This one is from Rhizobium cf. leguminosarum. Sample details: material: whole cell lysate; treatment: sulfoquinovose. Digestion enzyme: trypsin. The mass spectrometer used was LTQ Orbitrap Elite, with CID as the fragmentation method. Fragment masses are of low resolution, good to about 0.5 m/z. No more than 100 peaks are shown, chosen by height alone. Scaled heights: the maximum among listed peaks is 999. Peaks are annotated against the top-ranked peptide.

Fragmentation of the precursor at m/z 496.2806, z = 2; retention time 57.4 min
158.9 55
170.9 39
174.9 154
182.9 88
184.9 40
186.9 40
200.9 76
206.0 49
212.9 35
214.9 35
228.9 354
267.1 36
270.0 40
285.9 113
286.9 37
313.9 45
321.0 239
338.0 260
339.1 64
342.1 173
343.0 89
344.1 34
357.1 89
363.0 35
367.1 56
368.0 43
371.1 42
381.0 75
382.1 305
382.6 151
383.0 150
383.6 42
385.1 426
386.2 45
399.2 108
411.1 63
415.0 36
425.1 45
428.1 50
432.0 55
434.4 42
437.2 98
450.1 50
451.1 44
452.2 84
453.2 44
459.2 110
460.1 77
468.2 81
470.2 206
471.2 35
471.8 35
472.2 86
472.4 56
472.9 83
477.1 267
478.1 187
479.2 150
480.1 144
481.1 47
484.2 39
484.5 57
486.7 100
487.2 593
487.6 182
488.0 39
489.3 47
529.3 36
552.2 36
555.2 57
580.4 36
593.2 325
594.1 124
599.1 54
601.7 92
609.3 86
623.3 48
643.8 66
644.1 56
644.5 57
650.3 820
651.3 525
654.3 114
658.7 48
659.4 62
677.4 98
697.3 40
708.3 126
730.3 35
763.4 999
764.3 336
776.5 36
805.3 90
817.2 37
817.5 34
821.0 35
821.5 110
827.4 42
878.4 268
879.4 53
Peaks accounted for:
- 763.4: y7
- 650.3: y6
- 487.2: prec-H2O(2+)
- 228.9: b2
- 764.3: y7 M+1
- 593.2: y5
- 382.1: y7(2+)
- 878.4: y8
- 477.1: y4-NH3
- 338.0: y2
- 470.2: a5
- 342.1: b3
- 174.9: y1
- 594.1: y5 M+1
- 654.3: b7
- 399.2: b4
- 437.2: y3
- 381.0: b4-H2O
- 555.2: b6
- 879.4: y8 M+1
Best match: IDLGVGVYR
Est. probability: 99%
Chemical formula: C45H74N12O13 | Theoretical neutral mass: 990.5498 Da | Precursor error: -3.2 ppm | Explained intensity: 48% | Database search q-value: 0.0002 | Residues the ladder does not order: V5-G6